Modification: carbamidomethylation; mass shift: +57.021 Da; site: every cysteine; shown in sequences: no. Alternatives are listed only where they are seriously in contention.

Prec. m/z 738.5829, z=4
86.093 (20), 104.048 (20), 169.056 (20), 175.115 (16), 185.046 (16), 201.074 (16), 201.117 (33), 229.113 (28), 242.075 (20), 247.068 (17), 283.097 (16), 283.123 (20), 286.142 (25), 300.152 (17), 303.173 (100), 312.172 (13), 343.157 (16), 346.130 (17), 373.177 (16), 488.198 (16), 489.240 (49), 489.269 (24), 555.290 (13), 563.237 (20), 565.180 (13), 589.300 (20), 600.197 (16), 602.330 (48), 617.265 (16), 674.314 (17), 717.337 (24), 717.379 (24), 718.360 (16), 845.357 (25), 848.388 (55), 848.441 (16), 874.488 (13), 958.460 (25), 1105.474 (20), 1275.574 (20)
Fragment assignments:
303.173	y2 +QR
489.240	y4 +AD
602.330	y5 +I
848.388	y7 +MD
242.075	b3-H2O
600.197	b6-NH3
286.142	EGV internal
Call: DSGQNDLIDEDTRDMLEGVMDIADQR (prob. 0.60)
Measured neutral mass: 2950.302 Da

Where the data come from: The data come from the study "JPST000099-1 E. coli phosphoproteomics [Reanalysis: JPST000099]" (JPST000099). The sample was prepared from Escherichia coli. Experimental condition: extract: phosphopeptide enrichment. Peptides were generated by digestion with trypsin. MS used: TripleTOF 5600.